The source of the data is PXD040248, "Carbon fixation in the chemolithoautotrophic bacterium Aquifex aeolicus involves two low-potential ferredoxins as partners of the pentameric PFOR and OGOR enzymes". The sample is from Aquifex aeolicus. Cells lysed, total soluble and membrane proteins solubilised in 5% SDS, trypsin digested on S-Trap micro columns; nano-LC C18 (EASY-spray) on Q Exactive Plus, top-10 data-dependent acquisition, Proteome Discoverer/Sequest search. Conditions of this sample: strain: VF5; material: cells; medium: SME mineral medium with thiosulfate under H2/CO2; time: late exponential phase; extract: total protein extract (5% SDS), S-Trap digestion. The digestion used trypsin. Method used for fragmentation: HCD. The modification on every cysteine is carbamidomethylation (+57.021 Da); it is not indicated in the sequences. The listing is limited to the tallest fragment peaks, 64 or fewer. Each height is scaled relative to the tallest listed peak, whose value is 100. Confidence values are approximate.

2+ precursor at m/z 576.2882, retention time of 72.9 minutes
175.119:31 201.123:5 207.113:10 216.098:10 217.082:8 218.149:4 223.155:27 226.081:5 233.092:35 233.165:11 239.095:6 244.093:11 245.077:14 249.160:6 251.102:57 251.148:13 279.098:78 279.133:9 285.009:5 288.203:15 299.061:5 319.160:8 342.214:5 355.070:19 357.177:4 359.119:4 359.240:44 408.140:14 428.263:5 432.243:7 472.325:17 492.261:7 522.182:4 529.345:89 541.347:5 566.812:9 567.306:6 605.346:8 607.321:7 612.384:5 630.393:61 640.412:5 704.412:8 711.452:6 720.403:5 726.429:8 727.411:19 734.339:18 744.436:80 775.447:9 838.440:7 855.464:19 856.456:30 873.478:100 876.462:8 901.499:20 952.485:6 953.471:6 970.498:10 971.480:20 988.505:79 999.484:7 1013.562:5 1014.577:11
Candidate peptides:
* YDENTGLALR [0.99]
Monoisotopic mass: 1150.5619 Da | Precursor error: -0.0 ppm | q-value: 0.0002 | From protein: Alkyl hydroperoxide reductase C (ahpC1, O66779) | Residues: 129-138 | Species: Aquifex aeolicus | Precursor neutral mass: 1150.562 Da | Specificity: one end was not made by the enzyme | Stretches of unproven order: none
Peak assignments:
  175.119 y1
  216.098 internal-NT
  217.082 internal-DE-CO
  226.081 internal-EN-H2O
  244.093 internal-EN
  245.077 internal-DE
  251.102 a2
  279.098 b2
  288.203 y2
  342.214 y3-NH3
  359.119 internal-DEN
  359.240 y3
  408.140 b3
  472.325 y4
  522.182 b4
  529.345 y5
  612.384 y6-H2O
  630.393 y6
  726.429 y7-H2O
  727.411 y7-NH3
  744.436 y7
  855.464 y8-H2O
  856.456 y8-NH3
  873.478 y8
  970.498 y9-H2O
  971.480 y9-NH3
  988.505 y9